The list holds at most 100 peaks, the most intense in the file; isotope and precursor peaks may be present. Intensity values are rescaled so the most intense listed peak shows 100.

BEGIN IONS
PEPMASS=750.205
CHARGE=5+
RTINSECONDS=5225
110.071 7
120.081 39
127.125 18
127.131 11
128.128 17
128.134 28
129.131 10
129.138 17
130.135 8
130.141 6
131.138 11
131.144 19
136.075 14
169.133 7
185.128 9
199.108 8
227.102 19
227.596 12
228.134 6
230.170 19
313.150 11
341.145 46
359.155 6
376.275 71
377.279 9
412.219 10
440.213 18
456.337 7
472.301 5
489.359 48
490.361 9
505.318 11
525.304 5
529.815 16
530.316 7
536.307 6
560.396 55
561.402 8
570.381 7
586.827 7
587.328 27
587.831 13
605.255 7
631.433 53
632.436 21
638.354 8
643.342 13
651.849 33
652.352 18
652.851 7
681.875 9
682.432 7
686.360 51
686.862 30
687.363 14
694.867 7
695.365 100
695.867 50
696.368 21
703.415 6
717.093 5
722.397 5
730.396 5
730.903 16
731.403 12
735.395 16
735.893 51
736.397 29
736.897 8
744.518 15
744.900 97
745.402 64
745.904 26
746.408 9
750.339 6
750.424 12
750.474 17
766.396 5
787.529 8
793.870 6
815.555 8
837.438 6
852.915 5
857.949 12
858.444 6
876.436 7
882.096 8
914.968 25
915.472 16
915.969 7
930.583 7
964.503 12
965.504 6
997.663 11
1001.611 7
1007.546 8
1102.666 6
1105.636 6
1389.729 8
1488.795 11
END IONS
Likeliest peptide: (+229.16)-K(+229.16)EAVGDDESVPENVLNFDDLTADALAALK(+229.16)
Certainty: 0.99
Other candidates: none
Modifications: a TMT 6/10/11-plex tag on the N-terminus, a TMT 6/10/11-plex tag on K1 and a TMT 6/10/11-plex tag on K29
Explained intensity: 82%
Bond coverage: 18 of 28
From protein: Serine--tRNA ligase, cytoplasmic (Sars1, P26638)
Location: 71-99
Taxon: Mus musculus
Order taken from the database: K1-G5, P11-E12, L15-L20
Peak annotations:
- imm. F, 120.081
- reporter ion, 127.125
- reporter ion, 127.131
- reporter ion, 128.128
- reporter ion, 128.134
- reporter ion, 129.131
- reporter ion, 129.138
- reporter ion, 130.135
- reporter ion, 130.141
- reporter ion, 131.138
- reporter ion, 131.144
- internal AL, 185.128
- internal PE-CO, 199.108
- internal PE, 227.102
- internal LN, 228.134
- tag ion, 230.170
- internal PEN, 341.145
- internal TADA, 359.155
- y1, 376.275
- y1 M+1, 377.279
- internal VPEN, 440.213
- b5++, 472.301
- y2, 489.359
- y2 M+1, 490.361
- b6++, 529.815
- b6++ M+1, 530.316
- y3, 560.396
- y3 M+1, 561.402
- b7++, 587.328
- b7++ M+1, 587.831
- y4, 631.433
- y4 M+1, 632.436
- b8-NH3++, 643.342
- b8++, 651.849
- b8++ M+1, 652.352
- b8++ M+2, 652.851
- b9-H2O++, 686.360
- b9-H2O++ M+1, 686.862
- b9-H2O++ M+2, 687.363
- b9++, 695.365
- b9++ M+1, 695.867
- b9++ M+2, 696.368
- b10-H2O++, 735.893
- b10-H2O++ M+1, 736.397
- b10-H2O++ M+2, 736.897
- y5, 744.518
- b10++, 744.900
- b10++ M+1, 745.402
- b10++ M+2, 745.904
- b10++ M+3, 746.408
- y6, 815.555
- b12++, 857.949
- b12++ M+1, 858.444
- b13++, 914.968
- b13++ M+1, 915.472
- b13++ M+2, 915.969
- y7, 930.583
- b14++, 964.503
- y8, 1001.611
- y9, 1102.666
- b9, 1389.729
- b10, 1488.795

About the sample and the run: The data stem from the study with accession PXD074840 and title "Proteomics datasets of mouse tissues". Organism of origin: Mus musculus. The sample: strain: C57BL/6N; sex: male and female mixed in TMT set. The digestion used trypsin. Which instrument and fragmentation? Orbitrap Exploris 240 and HCD.